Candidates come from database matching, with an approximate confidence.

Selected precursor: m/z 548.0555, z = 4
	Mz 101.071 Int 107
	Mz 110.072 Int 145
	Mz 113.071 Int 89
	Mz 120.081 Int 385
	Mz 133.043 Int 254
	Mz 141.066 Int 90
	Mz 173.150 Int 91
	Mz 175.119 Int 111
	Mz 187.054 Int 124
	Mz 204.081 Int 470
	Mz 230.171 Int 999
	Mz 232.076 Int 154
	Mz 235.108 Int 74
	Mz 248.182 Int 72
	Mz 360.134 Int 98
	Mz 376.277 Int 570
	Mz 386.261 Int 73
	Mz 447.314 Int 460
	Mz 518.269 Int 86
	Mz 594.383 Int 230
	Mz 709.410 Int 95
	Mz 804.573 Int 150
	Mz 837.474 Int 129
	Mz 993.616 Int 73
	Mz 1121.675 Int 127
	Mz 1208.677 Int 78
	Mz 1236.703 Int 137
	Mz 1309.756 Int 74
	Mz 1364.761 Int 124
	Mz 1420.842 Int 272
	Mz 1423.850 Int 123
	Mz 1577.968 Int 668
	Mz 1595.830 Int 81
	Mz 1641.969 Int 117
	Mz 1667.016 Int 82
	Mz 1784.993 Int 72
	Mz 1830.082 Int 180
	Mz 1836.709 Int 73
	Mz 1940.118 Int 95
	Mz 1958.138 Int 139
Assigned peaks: 376.277 = y1, 447.314 = y2, 594.383 = y3, 709.410 = y4, 837.474 = y6, 1309.756 = y8, 1667.016 = y9, 1830.082 = y10, 1958.138 = y11, 232.076 = b2, 360.134 = b3, 1595.830 = b10, 1940.118 = y11-H2O, 133.043 = a1, 204.081 = a2, 993.616 = internal-YK(tmt)K(tmt)D, 101.071 = imm. Q, 120.081 = imm. F, 230.171 = tag ion
Leading candidate: C(cam)AQYK(tmt)K(tmt)DGADFAK(tmt) (confidence 99%)
Modifications: carbamidomethylation on C1, a TMT 6/10/11-plex tag on K5, a TMT 6/10/11-plex tag on K6 and a TMT 6/10/11-plex tag on K13 | Elemental formula: C89[13C]12H160N21[15N]3O27S | Error: +0.4 ppm | Backbone bonds with an ion: 9 of 12 | Neutral mass: 2188.193 Da | Residues the ladder does not order: C1-A2, K6-D7, G8-A9

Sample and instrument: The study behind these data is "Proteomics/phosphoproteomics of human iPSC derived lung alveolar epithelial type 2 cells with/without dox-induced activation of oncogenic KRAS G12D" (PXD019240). Species sampled: Homo sapiens. Conditions of this sample: strain: iPSC line with NKX2-1 GFP and SFTPC tdTomato reporters; material: iPSC-derived alveolar epithelial type 2 cells; genotype: doxycycline-inducible KRAS G12D in AAVS1; extract: whole proteome; tmt mix: doxycycline vs vehicle. The proteins underwent trypsin digestion. Mass spectrometer: Q Exactive HF-X. The peak lists were processed by MaxQuant, which moves fragments of known charge to their 1+ m/z.